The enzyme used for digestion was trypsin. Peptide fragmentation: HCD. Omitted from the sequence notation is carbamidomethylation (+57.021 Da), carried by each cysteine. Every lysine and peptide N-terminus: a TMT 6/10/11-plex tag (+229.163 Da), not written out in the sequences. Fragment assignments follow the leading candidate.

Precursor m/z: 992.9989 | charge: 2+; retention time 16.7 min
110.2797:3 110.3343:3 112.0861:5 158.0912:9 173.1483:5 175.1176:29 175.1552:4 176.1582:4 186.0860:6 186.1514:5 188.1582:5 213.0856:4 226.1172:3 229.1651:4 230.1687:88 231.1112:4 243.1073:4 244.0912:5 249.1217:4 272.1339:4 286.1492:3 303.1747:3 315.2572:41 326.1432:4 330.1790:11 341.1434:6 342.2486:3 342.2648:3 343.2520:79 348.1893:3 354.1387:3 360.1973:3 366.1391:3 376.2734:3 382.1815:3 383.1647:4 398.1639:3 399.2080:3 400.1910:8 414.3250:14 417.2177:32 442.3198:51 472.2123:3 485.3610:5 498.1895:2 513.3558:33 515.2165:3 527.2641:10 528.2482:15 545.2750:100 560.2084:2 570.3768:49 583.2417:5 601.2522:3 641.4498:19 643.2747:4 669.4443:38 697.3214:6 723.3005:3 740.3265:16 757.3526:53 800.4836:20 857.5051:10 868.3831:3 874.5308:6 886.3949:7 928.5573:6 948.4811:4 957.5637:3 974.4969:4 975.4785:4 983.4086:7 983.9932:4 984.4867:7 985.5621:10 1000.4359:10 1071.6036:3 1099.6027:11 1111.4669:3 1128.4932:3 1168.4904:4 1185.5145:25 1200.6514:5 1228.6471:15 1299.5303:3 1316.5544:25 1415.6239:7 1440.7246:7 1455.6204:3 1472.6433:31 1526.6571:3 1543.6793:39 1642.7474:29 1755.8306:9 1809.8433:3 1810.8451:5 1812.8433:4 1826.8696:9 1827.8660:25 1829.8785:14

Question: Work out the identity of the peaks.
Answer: 175.1176 (y1) | 303.1747 (y2) | 360.1973 (y3) | 417.2177 (y4) | 545.2750 (y5) | 757.3526 (y7) | 886.3949 (y8) | 1000.4359 (y9) | 1128.4932 (y10) | 1185.5145 (y11) | 1316.5544 (y12) | 1415.6239 (y13) | 1472.6433 (y14) | 1543.6793 (y15) | 1642.7474 (y16) | 343.2520 (b1) | 442.3198 (b2) | 513.3558 (b3) | 570.3768 (b4) | 669.4443 (b5) | 800.4836 (b6) | 857.5051 (b7) | 985.5621 (b8) | 1099.6027 (b9) | 1228.6471 (b10) | 1440.7246 (b12) | 158.0912 (y1-NH3) | 286.1492 (y2-NH3) | 399.2080 (y4-H2O) | 400.1910 (y4-NH3) | 528.2482 (y5-NH3) | 643.2747 (y6-NH3) | 740.3265 (y7-NH3) | 868.3831 (y8-H2O) | 983.4086 (y9-NH3) | 1111.4669 (y10-NH3) | 1168.4904 (y11-NH3) | 1299.5303 (y12-NH3) | 1455.6204 (y14-NH3) | 1526.6571 (y15-NH3) | 315.2572 (a1) | 414.3250 (a2) | 485.3610 (a3) | 641.4498 (a5) | 957.5637 (a8) | 1071.6036 (a9) | 1200.6514 (a10) | 983.9932 (prec-H2O^2) | 984.4867 (prec-NH3^2) | 186.0860 (internal GQ) | 213.0856 (internal PD) | 243.1073 (internal QN) | 244.0912 (internal NE) | 341.1434 (internal NEP) | 398.1639 (internal PDQG) | 583.2417 (internal PDQGGQ) | 112.0861 (imm R-NH3) | 230.1687 (whole tag)

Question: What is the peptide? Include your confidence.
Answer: LVAGVMGQNEPDQGGQR
Posterior probability: 99%

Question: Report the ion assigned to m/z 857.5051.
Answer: The annotation at m/z 857.5051 is b7, which stands for the first 7 residues (LVAGVMG), charge 1+.

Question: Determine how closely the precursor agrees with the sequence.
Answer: Computed m/z 993.0072, giving -8.4 ppm error.

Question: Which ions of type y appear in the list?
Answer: y1, y2, y3, y4, y5, y7, y8, y9, y10, y11, y12, y13, y14, y15 and y16.